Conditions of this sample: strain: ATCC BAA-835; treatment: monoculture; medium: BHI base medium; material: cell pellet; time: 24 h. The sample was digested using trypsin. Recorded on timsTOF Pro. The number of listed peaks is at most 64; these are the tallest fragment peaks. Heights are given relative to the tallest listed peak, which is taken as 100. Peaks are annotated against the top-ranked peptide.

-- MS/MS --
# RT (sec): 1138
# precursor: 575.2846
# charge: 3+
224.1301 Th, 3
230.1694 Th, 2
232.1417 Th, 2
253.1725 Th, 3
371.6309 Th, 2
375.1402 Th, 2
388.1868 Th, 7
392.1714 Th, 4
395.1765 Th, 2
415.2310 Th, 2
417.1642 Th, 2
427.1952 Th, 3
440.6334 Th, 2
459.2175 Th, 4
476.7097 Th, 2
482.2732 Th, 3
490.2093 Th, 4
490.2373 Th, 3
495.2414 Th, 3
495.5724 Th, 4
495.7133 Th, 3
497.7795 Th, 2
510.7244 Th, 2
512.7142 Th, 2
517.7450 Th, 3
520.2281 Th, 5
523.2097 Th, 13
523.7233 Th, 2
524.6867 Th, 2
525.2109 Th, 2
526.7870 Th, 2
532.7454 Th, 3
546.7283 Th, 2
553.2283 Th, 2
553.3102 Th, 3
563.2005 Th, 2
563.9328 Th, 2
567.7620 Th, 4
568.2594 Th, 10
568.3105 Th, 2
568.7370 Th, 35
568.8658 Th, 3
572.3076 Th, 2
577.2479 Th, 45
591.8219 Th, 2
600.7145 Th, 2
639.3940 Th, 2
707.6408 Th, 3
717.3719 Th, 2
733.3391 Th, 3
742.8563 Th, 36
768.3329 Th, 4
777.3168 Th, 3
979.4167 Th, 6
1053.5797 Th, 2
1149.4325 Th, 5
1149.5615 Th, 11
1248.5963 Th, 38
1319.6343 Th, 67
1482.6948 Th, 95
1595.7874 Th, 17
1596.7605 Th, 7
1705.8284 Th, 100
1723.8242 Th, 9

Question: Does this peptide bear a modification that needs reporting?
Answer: Yes - carbamidomethylation on C12.

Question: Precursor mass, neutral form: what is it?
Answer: Neutral mass = 3 × (m/z − 1.00728) = 1722.832 Da.

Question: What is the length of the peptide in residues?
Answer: Number of residues: 14.

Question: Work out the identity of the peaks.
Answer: y_2 232.1417 | y_3-NH3 375.1402 | b_3-NH3 388.1868 | y_3 392.1714 | b_4-NH3 459.2175 | internal LRPD 482.2732 | y_8(2+) 490.2093 | y_4 523.2097 | y_9(2+) 568.2594 | b_5-NH3 572.3076 | y_12-NH3(2+) 733.3391 | y_8 979.4167 | b_9-NH3 1053.5797 | y_10 1248.5963 | y_11 1319.6343 | y_12 1482.6948 | y_13 1595.7874

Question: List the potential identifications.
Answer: QLYALRPDLMMC(+57.02)GR
Chance of being right: 99%

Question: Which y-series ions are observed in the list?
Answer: y2, y3, y4, y8, y9, y10, y11, y12 and y13.

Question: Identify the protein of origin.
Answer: Glutamine synthetase catalytic region (Amuc_1258, B2URJ8), residues 218 to 231.